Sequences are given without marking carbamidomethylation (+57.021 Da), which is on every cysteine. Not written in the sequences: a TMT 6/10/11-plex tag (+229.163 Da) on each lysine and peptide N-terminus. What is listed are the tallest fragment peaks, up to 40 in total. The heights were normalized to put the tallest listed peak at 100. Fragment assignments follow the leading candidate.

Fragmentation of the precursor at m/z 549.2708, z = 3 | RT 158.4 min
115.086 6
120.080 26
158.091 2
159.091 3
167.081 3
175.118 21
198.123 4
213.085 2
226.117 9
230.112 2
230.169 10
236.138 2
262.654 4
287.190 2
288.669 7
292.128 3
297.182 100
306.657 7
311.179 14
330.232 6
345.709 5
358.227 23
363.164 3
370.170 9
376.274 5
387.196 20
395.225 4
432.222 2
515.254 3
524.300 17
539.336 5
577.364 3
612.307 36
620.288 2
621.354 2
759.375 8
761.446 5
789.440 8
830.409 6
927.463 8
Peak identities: 120.080 F immonium | 158.091 y1-17 | 175.118 y1 | 198.123 int PQ-28 | 213.085 int PD | 226.117 int PQ | 230.169 whole tag | 306.657 y5^2 | 330.232 a1 | 358.227 b1 | 370.170 y3-17 | 387.196 y3 | 515.254 y4 | 524.300 b3-98 | 612.307 y5 | 621.354 b4-98 | 759.375 y6 | 789.440 b6-98 | 830.409 y7 | 927.463 y8
Putative peptide: QPS[Phospho]PPAFPQPDR
Match confidence: almost certain
Close rivals: none found
PTMs: phosphorylation on S3
Chemical formula: C68[13C]4H110N18[15N]O23P
Precursor mass error: +2.5 ppm
Bond coverage: 8 of 11
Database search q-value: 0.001
Protein match: Kinesin motor domain-containing protein (CHLRE_10g463026v5, A0A2K3DC11)
Position in protein: 672-683
Taxon: Chlamydomonas reinhardtii
Observed mass: 1644.791 Da

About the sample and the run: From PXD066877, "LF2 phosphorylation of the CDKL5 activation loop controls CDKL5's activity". The sample under study is from Chlamydomonas reinhardtii. Sample details: method: TMT 6-plex, Q Exactive Plus. enzyme=trypsin. Peptides were fragmented with HCD.